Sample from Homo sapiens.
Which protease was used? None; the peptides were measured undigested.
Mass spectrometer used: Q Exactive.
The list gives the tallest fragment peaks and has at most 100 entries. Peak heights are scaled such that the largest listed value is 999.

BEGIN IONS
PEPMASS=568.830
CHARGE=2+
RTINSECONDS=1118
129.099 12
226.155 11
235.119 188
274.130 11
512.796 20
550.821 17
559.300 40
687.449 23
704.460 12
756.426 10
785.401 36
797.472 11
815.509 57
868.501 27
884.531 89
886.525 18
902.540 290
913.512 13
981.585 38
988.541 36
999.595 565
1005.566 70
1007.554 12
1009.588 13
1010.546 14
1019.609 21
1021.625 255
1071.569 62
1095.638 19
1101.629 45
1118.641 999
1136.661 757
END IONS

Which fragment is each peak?
mz,ion
687.449,y6
815.509,y7
902.540,y8
999.595,y9
235.119,b2
1005.566,b9
884.531,y8-H2O
981.585,y9-H2O
988.541,b9-NH3

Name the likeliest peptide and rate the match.
HPSQTVRKAL
Posterior probability: 99%

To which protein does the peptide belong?
Leucine-rich repeat flightless-interacting protein 1 (LRRFIP1, Q32MZ4), residues 755 to 764.

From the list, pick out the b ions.
b2 and b9.

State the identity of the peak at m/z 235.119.
The ion observed at m/z 235.119 is b2. It represents the first 2 residues (HP), charge 1+.

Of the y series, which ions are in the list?
y6, y7, y8 and y9.